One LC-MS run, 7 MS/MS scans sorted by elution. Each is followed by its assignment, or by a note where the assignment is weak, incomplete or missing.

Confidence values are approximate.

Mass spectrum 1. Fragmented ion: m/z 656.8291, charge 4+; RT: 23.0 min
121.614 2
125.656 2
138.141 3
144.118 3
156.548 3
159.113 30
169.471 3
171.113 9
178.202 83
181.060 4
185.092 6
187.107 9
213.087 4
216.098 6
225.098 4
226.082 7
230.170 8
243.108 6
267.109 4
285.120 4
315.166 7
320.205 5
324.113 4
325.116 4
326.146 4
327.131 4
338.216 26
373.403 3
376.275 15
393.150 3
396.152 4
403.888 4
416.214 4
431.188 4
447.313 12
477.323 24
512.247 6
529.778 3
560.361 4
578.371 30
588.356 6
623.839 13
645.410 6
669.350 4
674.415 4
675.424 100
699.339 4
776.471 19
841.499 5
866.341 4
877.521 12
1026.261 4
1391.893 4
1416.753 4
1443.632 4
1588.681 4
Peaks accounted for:
y1 +K(tmt)	376.275
y2 +T	477.323
y3 +T	578.371
y4 +P	675.424
y4^2	338.216
y5 +T	776.471
y6 +T	877.521
b2 +SV	187.107
b3 +Q	315.166
b4 +T	416.214
y3-H2O	560.361
b5-H2O	512.247
a2	159.113
int(TN)	216.098
int(QN)	243.108
int(QTNS)	431.188
intact tag	230.170
Assignment: SVQTNSVQNQGSSSQNTTTPTTK(tmt) [very likely]
Mods: a TMT 6/10/11-plex tag on K23

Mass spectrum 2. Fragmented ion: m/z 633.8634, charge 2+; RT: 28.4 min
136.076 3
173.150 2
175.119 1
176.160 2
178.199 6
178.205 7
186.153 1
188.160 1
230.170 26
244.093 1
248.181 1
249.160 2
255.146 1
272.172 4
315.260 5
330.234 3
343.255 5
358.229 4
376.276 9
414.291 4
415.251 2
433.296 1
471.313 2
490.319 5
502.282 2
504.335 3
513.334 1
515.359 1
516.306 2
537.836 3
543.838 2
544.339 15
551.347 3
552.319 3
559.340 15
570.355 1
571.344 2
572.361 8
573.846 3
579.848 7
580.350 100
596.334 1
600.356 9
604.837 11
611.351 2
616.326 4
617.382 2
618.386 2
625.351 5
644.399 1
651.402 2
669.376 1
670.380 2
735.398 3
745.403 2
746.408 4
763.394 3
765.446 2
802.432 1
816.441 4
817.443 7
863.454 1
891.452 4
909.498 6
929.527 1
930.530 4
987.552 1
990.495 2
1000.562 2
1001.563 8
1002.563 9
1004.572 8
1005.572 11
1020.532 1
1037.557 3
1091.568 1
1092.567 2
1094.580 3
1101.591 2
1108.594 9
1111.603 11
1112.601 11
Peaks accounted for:
y1 +K(tmt)	376.276
y2 +Q	504.335
y3 +F	651.402
y4 +N	765.446
y6 +GS	909.498
b1 +(tmt)-Q	358.229
b2 +G	415.251
b3 +S	502.282
b4 +N	616.326
b5 +F	763.394
b6 +Q	891.452
a1	330.234
a5	735.398
a6	863.454
parent-NH3^2	625.351
intact tag	230.170
Assignment: (tmt)-QGSNFQK(tmt) [likely]

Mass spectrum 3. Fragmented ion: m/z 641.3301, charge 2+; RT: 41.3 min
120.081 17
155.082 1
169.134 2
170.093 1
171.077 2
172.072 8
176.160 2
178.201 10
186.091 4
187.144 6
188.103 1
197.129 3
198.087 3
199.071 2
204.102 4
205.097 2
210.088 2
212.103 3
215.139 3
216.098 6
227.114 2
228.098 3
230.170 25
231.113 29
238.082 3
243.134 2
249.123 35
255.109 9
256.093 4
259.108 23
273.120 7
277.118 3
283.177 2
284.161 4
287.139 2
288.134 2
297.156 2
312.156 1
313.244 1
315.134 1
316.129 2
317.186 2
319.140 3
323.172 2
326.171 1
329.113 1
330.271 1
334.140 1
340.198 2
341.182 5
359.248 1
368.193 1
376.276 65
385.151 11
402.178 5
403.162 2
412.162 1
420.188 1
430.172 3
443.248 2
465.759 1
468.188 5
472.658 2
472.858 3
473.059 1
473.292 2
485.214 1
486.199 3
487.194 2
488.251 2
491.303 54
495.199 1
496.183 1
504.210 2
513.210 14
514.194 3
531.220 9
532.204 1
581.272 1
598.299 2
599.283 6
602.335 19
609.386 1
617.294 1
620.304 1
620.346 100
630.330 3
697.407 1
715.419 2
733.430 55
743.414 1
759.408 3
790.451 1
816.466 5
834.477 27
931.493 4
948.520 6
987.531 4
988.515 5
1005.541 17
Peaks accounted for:
y1 +K(tmt)	376.276
y2 +D	491.303
y3 +E	620.346
y4 +L	733.430
y5 +T	834.477
y6 +N	948.520
y7 +G	1005.541
b2 +EF	277.118
b3 +G	334.140
y1-NH3	359.248
y2-H2O	473.292
y3-H2O	602.335
y4-H2O	715.419
y5-H2O	816.466
y6-NH3	931.493
y6-H2O^2	465.759
y7-H2O	987.531
y7-NH3	988.515
b2-H2O	259.108
b3-H2O	316.129
b4-H2O	430.172
b5-H2O	531.220
b5-NH3	532.204
a2	249.123
int(GN)	172.072
int(TL-CO)	187.144
int(NT-CO)	188.103
int(TL-H2O)	197.129
int(NT-H2O)	198.087
int(FG)	205.097
int(TL)	215.139
int(NT)	216.098
int(LE)	243.134
int(GNT-H2O)	255.109
int(GNT)	273.120
int(FGN)	319.140
int(FGNT)	420.188
F immonium	120.081
intact tag	230.170
Assignment: EFGNTLEDK(tmt) [near certain]
Mods: a TMT 6/10/11-plex tag on K9

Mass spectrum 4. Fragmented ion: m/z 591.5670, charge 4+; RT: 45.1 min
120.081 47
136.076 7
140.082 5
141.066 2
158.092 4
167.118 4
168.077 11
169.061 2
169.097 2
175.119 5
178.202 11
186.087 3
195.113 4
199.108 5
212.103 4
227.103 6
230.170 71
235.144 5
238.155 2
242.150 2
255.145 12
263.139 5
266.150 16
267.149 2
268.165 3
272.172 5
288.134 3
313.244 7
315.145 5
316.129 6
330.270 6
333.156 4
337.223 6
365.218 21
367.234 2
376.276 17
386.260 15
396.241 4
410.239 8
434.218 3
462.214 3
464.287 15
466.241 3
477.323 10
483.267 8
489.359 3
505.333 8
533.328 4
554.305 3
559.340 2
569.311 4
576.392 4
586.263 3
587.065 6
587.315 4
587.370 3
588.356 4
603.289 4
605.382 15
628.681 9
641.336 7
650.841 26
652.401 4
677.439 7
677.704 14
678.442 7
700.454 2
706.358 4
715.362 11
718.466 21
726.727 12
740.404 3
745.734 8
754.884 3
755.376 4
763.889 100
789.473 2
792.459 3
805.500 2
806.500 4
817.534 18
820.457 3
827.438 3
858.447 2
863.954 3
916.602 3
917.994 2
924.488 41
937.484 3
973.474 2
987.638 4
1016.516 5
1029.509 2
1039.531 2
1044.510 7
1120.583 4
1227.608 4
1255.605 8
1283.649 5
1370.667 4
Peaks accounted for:
y1 +R	175.119
y2 +P	272.172
y4 +PN	483.267
y5 +A	554.305
y6 +S	641.336
y7 +V	740.404
y8 +S	827.438
y9 +P	924.488
y11^2 +GR	569.311
y12^2 +Y	650.841
y13^2 +E	715.362
y14^2 +P	763.889
y15^3 +K(tmt)	628.681
y16^3 +F	677.704
y17^3 +F	726.727
y18^3 +G	745.734
b2 +QG	186.087
b3 +F	333.156
y2-NH3	255.145
y4-NH3	466.241
y11-NH3	1120.583
y13-H2O^2	706.358
y14-H2O^2	754.884
y14-NH3^2	755.376
b2-H2O	168.077
b2-NH3	169.061
b3-H2O	315.145
b3-NH3	316.129
b4-H2O	462.214
b5-NH3	820.457
b5-H2O^2	410.239
a2	158.092
parent-H2O^4	587.065
parent-NH3^4	587.315
int(AP)	169.097
int(PE-CO)	199.108
int(PN)	212.103
int(PE)	227.103
int(FK(tmt))	505.333
int(PEYGR)	603.289
int(FFK(tmt))	652.401
F immonium	120.081
Y immonium	136.076
intact tag	230.170
Assignment: QGFFK(tmt)PEYGRPSVSAPNPR [near certain]
Mods: a TMT 6/10/11-plex tag on K5

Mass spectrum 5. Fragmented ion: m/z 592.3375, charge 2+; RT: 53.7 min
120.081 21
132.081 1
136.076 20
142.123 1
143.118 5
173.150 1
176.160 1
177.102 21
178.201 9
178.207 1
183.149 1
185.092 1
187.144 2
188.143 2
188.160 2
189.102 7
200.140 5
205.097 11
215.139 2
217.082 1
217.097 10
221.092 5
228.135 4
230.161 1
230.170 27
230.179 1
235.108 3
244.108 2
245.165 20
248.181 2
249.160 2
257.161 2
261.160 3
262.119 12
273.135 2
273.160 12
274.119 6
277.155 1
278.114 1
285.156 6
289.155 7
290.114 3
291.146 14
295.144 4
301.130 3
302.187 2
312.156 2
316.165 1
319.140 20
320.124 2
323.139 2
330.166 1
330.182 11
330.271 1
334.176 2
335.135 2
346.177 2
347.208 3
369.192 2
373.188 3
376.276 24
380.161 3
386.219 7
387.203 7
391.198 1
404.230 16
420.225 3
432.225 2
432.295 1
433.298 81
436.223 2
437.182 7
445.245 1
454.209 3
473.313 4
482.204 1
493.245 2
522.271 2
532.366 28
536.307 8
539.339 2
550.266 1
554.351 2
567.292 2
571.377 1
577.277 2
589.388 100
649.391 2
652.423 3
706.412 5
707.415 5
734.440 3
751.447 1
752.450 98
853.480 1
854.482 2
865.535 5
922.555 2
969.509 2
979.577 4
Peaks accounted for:
y1 +K(tmt)	376.276
y2 +G	433.298
y3 +V	532.366
y4 +G	589.388
y5 +Y	752.450
y6 +I	865.535
y7 +G	922.555
y8 +G	979.577
b2 +GF	205.097
b3 +G	262.119
b4 +G	319.140
b5 +I	432.225
y4-H2O	571.377
b3-H2O	244.108
b4-H2O	301.130
b6-H2O	577.277
a2	177.102
a4	291.146
a5	404.230
int(YG)	221.092
int(GGI)	228.135
int(IY-CO)	249.160
int(IY)	277.155
int(GIY)	334.176
int(GGIY)	391.198
F immonium	120.081
Y immonium	136.076
intact tag	230.170
Assignment: GFGGIYGVGK(tmt) [near certain]
Mods: a TMT 6/10/11-plex tag on K10

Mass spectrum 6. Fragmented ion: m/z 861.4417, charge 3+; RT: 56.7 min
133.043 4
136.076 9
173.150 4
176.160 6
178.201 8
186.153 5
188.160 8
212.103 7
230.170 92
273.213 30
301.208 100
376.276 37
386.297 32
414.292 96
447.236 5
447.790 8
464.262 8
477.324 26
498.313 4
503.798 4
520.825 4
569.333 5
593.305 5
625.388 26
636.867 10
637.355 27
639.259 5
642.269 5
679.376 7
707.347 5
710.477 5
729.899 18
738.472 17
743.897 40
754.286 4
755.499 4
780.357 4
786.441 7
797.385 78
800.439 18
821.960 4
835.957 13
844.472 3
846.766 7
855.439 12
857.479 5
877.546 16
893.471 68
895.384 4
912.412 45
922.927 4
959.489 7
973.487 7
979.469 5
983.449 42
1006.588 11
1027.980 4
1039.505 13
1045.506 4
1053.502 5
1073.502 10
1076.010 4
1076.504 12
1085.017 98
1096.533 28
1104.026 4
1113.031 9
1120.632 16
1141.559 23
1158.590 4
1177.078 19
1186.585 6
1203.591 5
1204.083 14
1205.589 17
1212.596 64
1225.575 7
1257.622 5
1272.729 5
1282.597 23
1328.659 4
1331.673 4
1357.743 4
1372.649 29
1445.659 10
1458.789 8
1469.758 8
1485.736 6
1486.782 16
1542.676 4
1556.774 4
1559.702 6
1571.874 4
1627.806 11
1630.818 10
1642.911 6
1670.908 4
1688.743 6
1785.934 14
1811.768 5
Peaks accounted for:
y1 +K(tmt)	376.276
y2 +T	477.324
y3 +C(cam)	637.355
y4 +C(cam)	797.385
y5 +D	912.412
y6 +A	983.449
y7 +L	1096.533
y8 +E	1225.575
y9 +G	1282.597
y10 +Y	1445.659
y11 +N	1559.702
y11^2	780.357
y12 +E	1688.743
y13^2 +R	922.927
y14^2 +L	979.469
y16^2 +PN	1085.017
y17^2 +I	1141.559
b1 +(tmt)-A	301.208
b2 +I	414.292
b4 +PN	625.388
b5 +L	738.472
b6^2 +R	447.790
b8^2 +EN	569.333
b10 +YG	1357.743
b10^2	679.376
b11 +E	1486.782
b11^2	743.897
b12^2 +L	800.439
b13 +A	1670.908
b13^2	835.957
b14 +D	1785.934
b14^2	893.471
b15^2 +C(cam)	973.487
b16^2 +C(cam)	1053.502
b17^2 +T	1104.026
y5-NH3	895.384
y11-NH3	1542.676
y15-NH3^2	1027.980
y16-H2O^2	1076.010
y16-NH3^2	1076.504
b6-NH3	877.546
b7-NH3	1006.588
b7-NH3^2	503.798
b8-NH3	1120.632
b11-NH3	1469.758
a1	273.213
a2	386.297
a5	710.477
a11	1458.789
a13	1642.911
parent-H2O^3	855.439
int(PN)	212.103
C(cam) immonium	133.043
Y immonium	136.076
intact tag	230.170
Assignment: (tmt)-AIPNLRENYGELADC(cam)C(cam)TK(tmt) [near certain]
Mods: a TMT 6/10/11-plex tag on the N-terminus, carbamidomethylation on C15, carbamidomethylation on C16 and a TMT 6/10/11-plex tag on K18

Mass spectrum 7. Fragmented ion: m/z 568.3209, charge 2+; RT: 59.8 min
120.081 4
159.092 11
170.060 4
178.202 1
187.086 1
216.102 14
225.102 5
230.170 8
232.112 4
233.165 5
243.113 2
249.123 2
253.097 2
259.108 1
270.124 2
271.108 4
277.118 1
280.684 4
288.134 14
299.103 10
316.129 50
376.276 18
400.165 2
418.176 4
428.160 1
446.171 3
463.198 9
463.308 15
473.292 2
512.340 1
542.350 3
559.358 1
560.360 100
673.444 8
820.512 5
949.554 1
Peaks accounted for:
y1 +K(tmt)	376.276
y2 +S	463.308
y3 +P	560.360
y4 +I	673.444
y5 +F	820.512
y6 +E	949.554
b2 +WE	316.129
b3 +F	463.198
y3-H2O	542.350
a2	288.134
int(EF-CO)	249.123
int(EF-H2O)	259.108
int(EF)	277.118
F immonium	120.081
W immonium	159.092
intact tag	230.170
Assignment: WEFIPSK(tmt) [near certain]
Mods: a TMT 6/10/11-plex tag on K7

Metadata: Source species: Mus musculus. Recorded for this sample: run type: fraction series; material: liver; genotype: Hlcs floxed; time: 24 h fasted; tmt mix: eGFP-injected control and iCre-injected Hlcs liver knockout; fraction: 3. Proteolytic enzyme: trypsin. Tandem mass spectra were obtained on Orbitrap Fusion Lumos by means of HCD fragmentation.